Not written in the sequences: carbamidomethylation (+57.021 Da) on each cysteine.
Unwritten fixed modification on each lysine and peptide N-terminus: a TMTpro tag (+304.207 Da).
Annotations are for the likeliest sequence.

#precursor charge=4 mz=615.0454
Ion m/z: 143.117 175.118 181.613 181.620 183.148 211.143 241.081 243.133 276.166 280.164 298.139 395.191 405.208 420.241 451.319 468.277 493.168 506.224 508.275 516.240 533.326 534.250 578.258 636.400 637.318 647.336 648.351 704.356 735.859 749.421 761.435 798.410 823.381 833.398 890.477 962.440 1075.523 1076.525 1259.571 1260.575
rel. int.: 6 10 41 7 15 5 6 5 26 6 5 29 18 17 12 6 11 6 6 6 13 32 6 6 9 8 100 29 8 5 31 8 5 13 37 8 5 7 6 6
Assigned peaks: y1 at 175.118, internal PL-CO at 183.148, internal PL at 211.143, internal LE at 243.133, y2 at 276.166, y3 at 405.208, b1 at 420.241, internal PLS[Phospho]D at 493.168, y4-H2O at 516.240, b2 at 533.326, y4 at 534.250, y5 at 647.336, b3 at 648.351, y6 at 704.356, b4 at 761.435, y7 at 833.398, b5 at 890.477, y8 at 962.440, y9 at 1075.523, y11-H3PO4 at 1259.571, y11-H3PO4 M+1 at 1260.575
Best hit: DLDLEPLS[Phospho]DLEEGLEETR
Estimated probability: 99%
Modified residues: phosphorylation on S8 | Elemental formula: C95[13C]7H167N22[15N]2O43P | Theoretical neutral mass: 2456.1532 Da | Intensity explained: 68% | Cleavages seen: 14 of 17 | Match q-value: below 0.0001 | Protein match: Lysine-specific demethylase 5A (KDM5A, P29375) | Taxon: Homo sapiens | Neutral mass: 2456.152 Da

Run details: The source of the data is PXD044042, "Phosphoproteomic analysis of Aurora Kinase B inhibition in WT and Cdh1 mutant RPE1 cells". Species: Homo sapiens. Experimental condition: strain: RPE1; material: cells; tmt mix: wild type and Cdh1 mutant, barasertib and untreated. Digestion enzyme: trypsin. MS instrument: Orbitrap Eclipse | fragmentation: HCD.